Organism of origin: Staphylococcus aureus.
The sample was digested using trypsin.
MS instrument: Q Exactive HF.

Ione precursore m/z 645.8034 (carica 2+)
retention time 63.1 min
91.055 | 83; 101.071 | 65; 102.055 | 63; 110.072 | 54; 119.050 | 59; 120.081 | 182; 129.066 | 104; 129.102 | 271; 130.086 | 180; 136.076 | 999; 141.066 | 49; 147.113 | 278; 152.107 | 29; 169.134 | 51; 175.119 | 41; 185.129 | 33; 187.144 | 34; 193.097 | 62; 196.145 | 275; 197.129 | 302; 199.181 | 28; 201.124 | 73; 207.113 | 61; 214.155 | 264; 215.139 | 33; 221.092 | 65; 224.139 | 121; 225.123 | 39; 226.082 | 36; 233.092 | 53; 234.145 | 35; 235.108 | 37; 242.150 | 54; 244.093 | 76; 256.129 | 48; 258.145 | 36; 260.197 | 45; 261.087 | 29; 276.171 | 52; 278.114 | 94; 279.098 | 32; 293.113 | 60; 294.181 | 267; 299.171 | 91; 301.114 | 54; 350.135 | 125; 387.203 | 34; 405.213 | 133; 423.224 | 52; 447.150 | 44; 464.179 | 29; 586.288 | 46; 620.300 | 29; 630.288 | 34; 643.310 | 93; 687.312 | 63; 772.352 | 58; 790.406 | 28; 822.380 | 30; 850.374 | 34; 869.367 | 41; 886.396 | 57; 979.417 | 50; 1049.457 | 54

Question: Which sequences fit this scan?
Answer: QLYNEGYEFK [near certain]

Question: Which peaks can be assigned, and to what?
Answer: [(147.113, "y1"), (294.181, "y2"), (423.224, "y3"), (586.288, "y4"), (643.310, "y5"), (772.352, "y6"), (886.396, "y7"), (1049.457, "y8"), (242.150, "b2"), (405.213, "b3"), (129.102, "y1-H2O"), (130.086, "y1-NH3"), (276.171, "y2-H2O"), (869.367, "y7-NH3"), (224.139, "b2-H2O"), (225.123, "b2-NH3"), (387.203, "b3-H2O"), (630.288, "b5-H2O"), (687.312, "b6-H2O"), (850.374, "b7-H2O"), (979.417, "b8-H2O"), (101.071, "a1"), (214.155, "a2"), (193.097, "internal GY-CO"), (221.092, "internal GY"), (226.082, "internal NE-H2O"), (244.093, "internal NE"), (278.114, "internal YN"), (293.113, "internal YE"), (301.114, "internal NEG"), (350.135, "internal EGY"), (464.179, "internal YNEG"), (102.055, "Imm-E"), (120.081, "Imm-F"), (136.076, "Imm-Y")]

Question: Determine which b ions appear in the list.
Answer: b2 and b3.